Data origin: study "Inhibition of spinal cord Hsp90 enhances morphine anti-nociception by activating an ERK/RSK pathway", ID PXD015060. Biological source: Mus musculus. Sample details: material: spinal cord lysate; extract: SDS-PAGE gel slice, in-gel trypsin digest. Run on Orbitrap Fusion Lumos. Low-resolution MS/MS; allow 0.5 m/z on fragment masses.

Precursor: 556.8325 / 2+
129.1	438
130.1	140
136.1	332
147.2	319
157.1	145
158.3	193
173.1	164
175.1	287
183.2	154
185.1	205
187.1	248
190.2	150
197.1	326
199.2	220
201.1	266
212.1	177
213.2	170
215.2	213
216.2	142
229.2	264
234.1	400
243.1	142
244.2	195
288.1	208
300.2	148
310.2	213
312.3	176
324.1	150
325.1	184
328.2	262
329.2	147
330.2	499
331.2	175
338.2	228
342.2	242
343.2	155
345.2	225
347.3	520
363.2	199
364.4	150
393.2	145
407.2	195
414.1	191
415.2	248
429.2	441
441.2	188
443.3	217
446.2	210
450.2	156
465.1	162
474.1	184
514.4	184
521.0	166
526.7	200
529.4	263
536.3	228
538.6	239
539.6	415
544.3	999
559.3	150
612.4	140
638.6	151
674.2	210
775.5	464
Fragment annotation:
y1	147.2
y2	234.1
y3	347.3
y4	446.2
y5	559.3
y7	775.5
b3	338.2
y1-H2O	129.1
b5-H2O	536.3
a2	197.1
a3	310.2
Proposed peptide: (-nh3)-QLITDLVISK
Reliability: 0.99
Chemical formula: C51H89N11O16
Theoretical neutral mass: 1111.6489 Da
Backbone bonds with an ion: 6 of 9
Protein match: Synapsin-2 (Syn2, Q64332)
Position in protein: 405-414
Organism: Mus musculus
Observed mass: 1111.650 Da